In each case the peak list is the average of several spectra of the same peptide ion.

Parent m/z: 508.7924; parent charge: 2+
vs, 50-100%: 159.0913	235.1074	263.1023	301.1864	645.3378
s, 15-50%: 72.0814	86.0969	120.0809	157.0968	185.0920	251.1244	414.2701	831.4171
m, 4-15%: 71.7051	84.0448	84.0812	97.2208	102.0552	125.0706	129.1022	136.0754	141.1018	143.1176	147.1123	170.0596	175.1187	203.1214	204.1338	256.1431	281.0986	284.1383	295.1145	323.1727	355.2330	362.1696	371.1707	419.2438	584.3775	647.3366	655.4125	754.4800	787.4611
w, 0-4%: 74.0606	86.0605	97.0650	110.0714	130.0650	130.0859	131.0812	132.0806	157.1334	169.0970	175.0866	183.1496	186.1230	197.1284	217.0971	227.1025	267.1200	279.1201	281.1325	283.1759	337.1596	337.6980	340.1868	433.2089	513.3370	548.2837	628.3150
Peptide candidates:
1. DFVAAVLPKG [secure, 99%]
Modified residues: none
Molecular formula: C48H77N11O13
Bonds covered: 7 of 9
Fragment assignments: Imm-V = 72.0814, Imm-K-NH3 = 84.0812, Imm-L/I = 86.0969, Imm-F = 120.0809, y2-H2O = 186.1230, y2 = 204.1338, a2 = 235.1074, b2 = 263.1023, y3-H2O = 283.1759, y3 = 301.1864, internal AAVL = 355.2330, b3 = 362.1696, y4 = 414.2701, b4 = 433.2089, y5 = 513.3370, y6 = 584.3775, y7 = 655.4125, y8 = 754.4800

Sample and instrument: Sample organism: Escherichia coli. Fragmentation type: HCD.